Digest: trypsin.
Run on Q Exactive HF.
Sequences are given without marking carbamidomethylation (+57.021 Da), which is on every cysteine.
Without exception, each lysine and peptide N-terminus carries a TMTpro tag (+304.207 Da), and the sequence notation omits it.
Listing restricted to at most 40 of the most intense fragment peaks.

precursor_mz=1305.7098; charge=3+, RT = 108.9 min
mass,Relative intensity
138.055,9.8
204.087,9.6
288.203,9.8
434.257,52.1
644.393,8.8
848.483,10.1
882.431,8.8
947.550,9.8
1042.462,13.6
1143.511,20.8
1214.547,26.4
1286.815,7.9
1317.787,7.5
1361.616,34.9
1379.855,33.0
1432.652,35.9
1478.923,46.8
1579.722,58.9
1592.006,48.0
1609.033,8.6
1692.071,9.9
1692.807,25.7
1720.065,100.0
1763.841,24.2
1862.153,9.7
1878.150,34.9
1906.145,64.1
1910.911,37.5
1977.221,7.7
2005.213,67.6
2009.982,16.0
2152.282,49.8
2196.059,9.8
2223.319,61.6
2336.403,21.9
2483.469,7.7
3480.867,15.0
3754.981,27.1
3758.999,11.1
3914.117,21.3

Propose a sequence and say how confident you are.
EPLGFVKVLQWVFAIFAFATCGSYTGELR
Posterior probability: 99%

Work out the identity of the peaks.
288.203 -> y2, 882.431 -> y8, 1042.462 -> y9, 1143.511 -> y10, 1214.547 -> y11, 1361.616 -> y12, 1432.652 -> y13, 1579.722 -> y14, 1692.807 -> y15, 1763.841 -> y16, 1910.911 -> y17, 2009.982 -> y18, 2196.059 -> y19, 434.257 -> b1, 644.393 -> b3, 848.483 -> b5, 947.550 -> b6, 1379.855 -> b7, 1478.923 -> b8, 1592.006 -> b9, 1720.065 -> b10, 1906.145 -> b11, 2005.213 -> b12, 2152.282 -> b13, 2223.319 -> b14, 2336.403 -> b15, 2483.469 -> b16, 3480.867 -> b26-H2O, 1692.071 -> a10, 1878.150 -> a11, 1977.221 -> a12